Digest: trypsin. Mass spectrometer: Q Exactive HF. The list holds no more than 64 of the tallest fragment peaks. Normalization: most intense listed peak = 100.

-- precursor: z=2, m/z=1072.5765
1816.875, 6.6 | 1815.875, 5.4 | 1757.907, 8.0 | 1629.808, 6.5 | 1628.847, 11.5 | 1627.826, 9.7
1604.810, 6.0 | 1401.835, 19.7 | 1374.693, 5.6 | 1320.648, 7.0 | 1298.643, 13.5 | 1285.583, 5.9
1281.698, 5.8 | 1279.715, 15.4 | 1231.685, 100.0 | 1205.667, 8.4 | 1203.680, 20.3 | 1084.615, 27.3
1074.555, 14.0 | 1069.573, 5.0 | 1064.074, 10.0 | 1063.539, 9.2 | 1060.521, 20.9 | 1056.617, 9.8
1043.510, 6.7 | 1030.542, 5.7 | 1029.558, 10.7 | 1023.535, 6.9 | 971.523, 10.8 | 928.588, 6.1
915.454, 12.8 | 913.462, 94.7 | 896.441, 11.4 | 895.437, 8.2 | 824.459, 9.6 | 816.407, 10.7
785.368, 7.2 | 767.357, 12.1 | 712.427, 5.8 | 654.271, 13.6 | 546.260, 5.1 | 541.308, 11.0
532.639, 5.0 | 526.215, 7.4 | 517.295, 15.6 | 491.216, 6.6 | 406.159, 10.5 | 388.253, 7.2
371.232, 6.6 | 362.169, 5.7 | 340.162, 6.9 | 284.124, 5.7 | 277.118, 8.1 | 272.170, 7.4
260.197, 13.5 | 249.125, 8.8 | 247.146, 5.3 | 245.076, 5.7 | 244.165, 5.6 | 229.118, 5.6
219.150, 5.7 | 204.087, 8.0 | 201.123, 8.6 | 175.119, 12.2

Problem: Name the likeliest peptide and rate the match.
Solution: [Acetyl]-RTVAAPSVFIFPPSDEQLK
Reliability: 99%

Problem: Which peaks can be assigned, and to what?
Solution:
  201.12 int(TV)
  219.15 int(VF-CO)
  245.08 int(DE)
  247.15 int(VF)
  260.20 y2
  272.17 a2
  371.23 y3-NH3
  388.25 y3
  517.30 y4
  526.22 int(PPSDE)
  541.31 b5
  654.27 int(PPSDEQ)
  816.41 y7
  824.46 b8
  895.44 y8-H2O
  896.44 y8-NH3
  913.46 y8
  971.52 b9
  1043.51 y9-NH3
  1056.62 a10
  1060.52 y9
  1064.07 precursor-NH3 2+
  1084.62 b10
  1203.68 a11
  1231.69 b11
  1627.83 b15

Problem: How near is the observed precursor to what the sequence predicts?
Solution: The calculated m/z is 1072.5730, so the error is +3.3 ppm.

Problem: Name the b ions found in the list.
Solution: b5, b8, b9, b10, b11 and b15.

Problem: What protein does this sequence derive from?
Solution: Immunoglobulin kappa constant (IGKC, P01834), residues 1 to 19.

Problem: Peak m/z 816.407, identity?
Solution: What appears at m/z 816.407 is y7, namely the last 7 residues (PSDEQLK), charge 1+.